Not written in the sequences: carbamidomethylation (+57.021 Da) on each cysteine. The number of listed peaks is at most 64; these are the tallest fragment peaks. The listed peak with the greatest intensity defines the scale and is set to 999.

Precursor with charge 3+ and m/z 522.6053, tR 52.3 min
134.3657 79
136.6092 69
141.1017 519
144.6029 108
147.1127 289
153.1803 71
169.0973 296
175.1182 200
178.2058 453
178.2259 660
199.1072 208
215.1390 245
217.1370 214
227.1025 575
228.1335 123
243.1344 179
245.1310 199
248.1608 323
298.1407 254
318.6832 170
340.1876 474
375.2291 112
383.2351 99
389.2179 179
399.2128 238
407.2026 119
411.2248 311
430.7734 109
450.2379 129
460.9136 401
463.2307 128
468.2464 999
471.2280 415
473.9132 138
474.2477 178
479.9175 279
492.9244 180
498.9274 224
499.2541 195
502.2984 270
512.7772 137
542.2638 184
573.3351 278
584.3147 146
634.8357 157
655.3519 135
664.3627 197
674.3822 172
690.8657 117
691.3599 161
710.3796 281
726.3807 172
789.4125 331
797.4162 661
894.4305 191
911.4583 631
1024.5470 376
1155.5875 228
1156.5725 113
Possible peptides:
1. APEIMLNSK[GG]GYTK, 99%
Molecular formula: C68H112N18O22S | Calculated mass: 1564.7919 Da | Error: +1.4 ppm | Matched intensity: 63%
Marked peaks: y4 468.2464, y6 797.4162, y7 911.4583, int PE 227.1025, a2 141.1017, int PEI 340.1876, int PEIM 471.2280, y8 1024.5470, y2 248.1608, b4 411.2248, b2 169.0973, y1 147.1127, y5 710.3796, b3 298.1407, int EI-CO 215.1390, y6²⁺ 399.2128, b10 1155.5875, y12³⁺ 498.9274, int IM-CO 217.1370, int PE-CO 199.1072, int IM 245.1310, y7-NH3 894.4305, b5 542.2638, int EI 243.1344, y10²⁺ 634.8357, int PEIML 584.3147, y8²⁺ 512.7772, b6 655.3519, y4-H2O 450.2379, int K[GG]GY 463.2307, int LN 228.1335

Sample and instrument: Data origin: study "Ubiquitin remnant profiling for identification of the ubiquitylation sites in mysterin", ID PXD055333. The sample is from Homo sapiens. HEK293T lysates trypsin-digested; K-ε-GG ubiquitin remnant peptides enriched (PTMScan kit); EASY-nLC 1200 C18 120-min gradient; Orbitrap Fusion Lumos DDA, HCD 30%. Enzyme used for proteolysis: trypsin. The measurements used Orbitrap Fusion Lumos as the mass spectrometer and HCD for fragmentation.